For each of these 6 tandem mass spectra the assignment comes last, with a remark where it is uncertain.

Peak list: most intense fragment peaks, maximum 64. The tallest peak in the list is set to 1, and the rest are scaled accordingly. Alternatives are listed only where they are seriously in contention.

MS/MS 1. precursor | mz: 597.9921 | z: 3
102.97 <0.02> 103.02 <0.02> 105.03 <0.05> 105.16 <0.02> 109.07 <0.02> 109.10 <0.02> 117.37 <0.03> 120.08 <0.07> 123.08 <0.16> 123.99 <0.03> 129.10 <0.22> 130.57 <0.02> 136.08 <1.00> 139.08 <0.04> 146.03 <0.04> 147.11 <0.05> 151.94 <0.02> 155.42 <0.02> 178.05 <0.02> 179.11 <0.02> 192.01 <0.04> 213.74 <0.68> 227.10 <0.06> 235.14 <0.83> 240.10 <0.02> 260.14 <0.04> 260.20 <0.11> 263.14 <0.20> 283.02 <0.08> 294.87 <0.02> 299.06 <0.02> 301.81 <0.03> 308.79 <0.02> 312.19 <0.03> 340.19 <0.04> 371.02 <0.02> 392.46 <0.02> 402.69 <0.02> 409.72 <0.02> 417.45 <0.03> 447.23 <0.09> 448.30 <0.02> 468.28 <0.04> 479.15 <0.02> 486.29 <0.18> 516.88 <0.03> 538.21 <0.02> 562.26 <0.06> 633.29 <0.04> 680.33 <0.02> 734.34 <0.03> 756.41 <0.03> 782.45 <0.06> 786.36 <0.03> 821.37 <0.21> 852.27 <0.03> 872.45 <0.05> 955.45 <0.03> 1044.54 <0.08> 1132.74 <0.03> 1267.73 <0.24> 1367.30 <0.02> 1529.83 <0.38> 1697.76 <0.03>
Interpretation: YVFDVRPEATKPEIK
Estimated confidence: 90%
Lower-ranked matches: -
Modifications: none; Elemental formula: C83H130N20O24; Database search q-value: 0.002; Residues the ladder does not order: Y1-V2, F3-D4, V5-K11, P12-E13
Fragment matches: {"y1": 147.11, "y2": 260.20, "y4": 486.29, "y11": 1267.73, "y13": 1529.83, "b2": 263.14, "y1-H2O": 129.10, "y4-H2O": 468.28, "y13-H2O^2+": 756.41, "a2": 235.14, "internal-PE": 227.10, "internal-PEI": 340.19, "immonium F": 120.08, "immonium Y": 136.08}

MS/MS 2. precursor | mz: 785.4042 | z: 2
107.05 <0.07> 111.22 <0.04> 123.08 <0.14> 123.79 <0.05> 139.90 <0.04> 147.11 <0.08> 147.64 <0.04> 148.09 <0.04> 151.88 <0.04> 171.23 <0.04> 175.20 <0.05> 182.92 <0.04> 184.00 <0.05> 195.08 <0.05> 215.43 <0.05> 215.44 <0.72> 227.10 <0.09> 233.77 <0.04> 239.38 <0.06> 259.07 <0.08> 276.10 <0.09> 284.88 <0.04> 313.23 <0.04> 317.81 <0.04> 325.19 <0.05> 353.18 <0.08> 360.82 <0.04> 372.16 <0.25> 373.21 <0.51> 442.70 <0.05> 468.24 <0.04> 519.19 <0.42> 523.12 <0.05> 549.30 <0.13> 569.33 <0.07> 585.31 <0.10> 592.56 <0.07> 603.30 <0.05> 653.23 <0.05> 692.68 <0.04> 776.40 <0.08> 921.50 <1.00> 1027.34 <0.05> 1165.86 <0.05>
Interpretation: QM[Oxidation]LM[Oxidation]IPGPTPVPEK
Estimated confidence: 90%
Lower-ranked matches: -
Modifications: oxidation on M2 and oxidation on M4; Elemental formula: C69H116N16O21S2; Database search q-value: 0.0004; Residues the ladder does not order: Q1-M2, L3-I5, P6-T9, P10-V11, P12-E13
Fragment matches: {"y1": 147.11, "y3": 373.21, "y5": 569.33, "y9": 921.50, "b2": 276.10, "b2-NH3": 259.07, "b3-CH4SO": 325.19, "b3-NH3": 372.16, "b4-NH3": 519.19, "b5-CH4SO": 585.31, "p-H2O^2+": 776.40, "internal-PE": 227.10, "internal-PGPT": 353.18, "internal-PGPTPV": 549.30}

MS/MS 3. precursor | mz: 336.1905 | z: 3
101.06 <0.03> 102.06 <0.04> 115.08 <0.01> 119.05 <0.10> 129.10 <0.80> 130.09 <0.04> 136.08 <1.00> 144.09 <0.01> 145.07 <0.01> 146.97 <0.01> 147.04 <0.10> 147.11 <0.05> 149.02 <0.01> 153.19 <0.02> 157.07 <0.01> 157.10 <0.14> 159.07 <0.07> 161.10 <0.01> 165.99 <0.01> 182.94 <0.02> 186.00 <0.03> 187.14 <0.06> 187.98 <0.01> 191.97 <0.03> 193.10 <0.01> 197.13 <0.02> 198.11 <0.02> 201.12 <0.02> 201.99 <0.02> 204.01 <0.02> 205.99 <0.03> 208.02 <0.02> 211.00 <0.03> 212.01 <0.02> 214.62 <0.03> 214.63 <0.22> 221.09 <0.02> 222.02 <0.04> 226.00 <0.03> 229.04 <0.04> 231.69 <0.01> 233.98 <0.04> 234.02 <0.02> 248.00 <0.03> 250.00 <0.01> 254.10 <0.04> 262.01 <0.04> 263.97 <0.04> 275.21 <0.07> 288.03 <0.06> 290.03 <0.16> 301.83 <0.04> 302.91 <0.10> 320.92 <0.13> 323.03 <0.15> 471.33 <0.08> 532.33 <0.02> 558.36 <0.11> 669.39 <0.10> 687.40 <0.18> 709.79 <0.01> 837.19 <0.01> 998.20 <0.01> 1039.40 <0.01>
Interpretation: YGVESPVKK
Estimated confidence: 99%
Lower-ranked matches: -
Modifications: none; Elemental formula: C46H75N11O14; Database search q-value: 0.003; Residues the ladder does not order: Y1-G2, P6-V7
Fragment matches: {"y1": 147.11, "y2": 275.21, "y4": 471.33, "y5": 558.36, "y6": 687.40, "b2": 221.09, "y1-H2O": 129.10, "y1-NH3": 130.09, "y6-H2O": 669.39, "a2": 193.10, "immonium E": 102.06, "immonium Y": 136.08}

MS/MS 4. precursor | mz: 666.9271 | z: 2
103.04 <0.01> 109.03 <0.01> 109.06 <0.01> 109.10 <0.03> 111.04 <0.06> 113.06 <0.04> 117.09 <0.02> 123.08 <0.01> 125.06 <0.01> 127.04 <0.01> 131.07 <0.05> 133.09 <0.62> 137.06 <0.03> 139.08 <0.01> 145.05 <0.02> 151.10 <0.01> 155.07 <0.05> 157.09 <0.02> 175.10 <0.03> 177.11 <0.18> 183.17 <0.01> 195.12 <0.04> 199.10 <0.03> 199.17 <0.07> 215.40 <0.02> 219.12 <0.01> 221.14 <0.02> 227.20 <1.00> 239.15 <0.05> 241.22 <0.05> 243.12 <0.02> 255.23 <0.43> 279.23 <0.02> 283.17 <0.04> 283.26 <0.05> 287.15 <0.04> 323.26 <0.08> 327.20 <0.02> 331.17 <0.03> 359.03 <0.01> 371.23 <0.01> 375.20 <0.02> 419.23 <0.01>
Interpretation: unknown

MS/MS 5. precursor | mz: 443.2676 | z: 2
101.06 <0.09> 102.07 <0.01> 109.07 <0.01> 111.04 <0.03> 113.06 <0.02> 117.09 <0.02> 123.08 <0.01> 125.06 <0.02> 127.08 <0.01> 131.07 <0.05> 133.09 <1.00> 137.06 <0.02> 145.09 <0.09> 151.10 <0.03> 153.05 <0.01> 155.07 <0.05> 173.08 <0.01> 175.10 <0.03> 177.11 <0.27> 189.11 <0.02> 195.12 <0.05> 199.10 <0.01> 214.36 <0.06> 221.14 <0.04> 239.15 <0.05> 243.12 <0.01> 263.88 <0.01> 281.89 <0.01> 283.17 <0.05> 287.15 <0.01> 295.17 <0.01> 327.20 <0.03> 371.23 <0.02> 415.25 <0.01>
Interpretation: none found

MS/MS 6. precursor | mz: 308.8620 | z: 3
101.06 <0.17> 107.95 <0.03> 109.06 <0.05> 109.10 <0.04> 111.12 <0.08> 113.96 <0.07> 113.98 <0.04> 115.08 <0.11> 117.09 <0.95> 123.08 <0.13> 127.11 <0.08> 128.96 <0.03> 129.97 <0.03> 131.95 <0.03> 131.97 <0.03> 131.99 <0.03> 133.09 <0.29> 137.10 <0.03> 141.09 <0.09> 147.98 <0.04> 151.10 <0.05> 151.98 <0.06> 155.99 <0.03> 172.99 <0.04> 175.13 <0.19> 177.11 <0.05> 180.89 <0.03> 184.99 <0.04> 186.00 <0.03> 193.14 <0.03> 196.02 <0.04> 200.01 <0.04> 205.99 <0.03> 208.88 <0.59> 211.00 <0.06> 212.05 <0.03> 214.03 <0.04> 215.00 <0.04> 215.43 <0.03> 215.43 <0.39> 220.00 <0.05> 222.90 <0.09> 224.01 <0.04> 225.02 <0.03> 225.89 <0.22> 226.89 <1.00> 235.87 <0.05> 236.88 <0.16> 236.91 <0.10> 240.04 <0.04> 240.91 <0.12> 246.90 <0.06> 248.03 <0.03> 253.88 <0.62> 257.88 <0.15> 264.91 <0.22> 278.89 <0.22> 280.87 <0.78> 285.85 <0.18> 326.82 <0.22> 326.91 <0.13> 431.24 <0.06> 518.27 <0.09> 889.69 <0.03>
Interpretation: none found

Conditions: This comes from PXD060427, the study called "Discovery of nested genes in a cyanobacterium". Sample source (organism): Synechocystis sp. PCC 6803. The study combined ribosome profiling and deep proteomics to identify nested genes in the cyanobacterium Synechocystis sp. PCC 6803. FLAG-tagged proteins, including nested-gene products and their host-gene products, with sfGFP-FLAG as control, were expressed from a rhamnose-inducible plasmid and subjected to anti-FLAG co-immunoprecipitation in triplicate. High-density culture, rhamnose induction 24 h, bead lysis, DDM solubilisation, anti-FLAG M2 co-IP, FLAG peptide elution; Lys-C/trypsin digestion, StageTip cleanup; EASY-nLC 1200 C18 36 min gradient, Q Exactive HF DDA top7 HCD. Proteins were digested with trypsin. Note that the instrument was Q Exactive HF. The peak lists were processed by MaxQuant, which moves fragments of known charge to their 1+ m/z.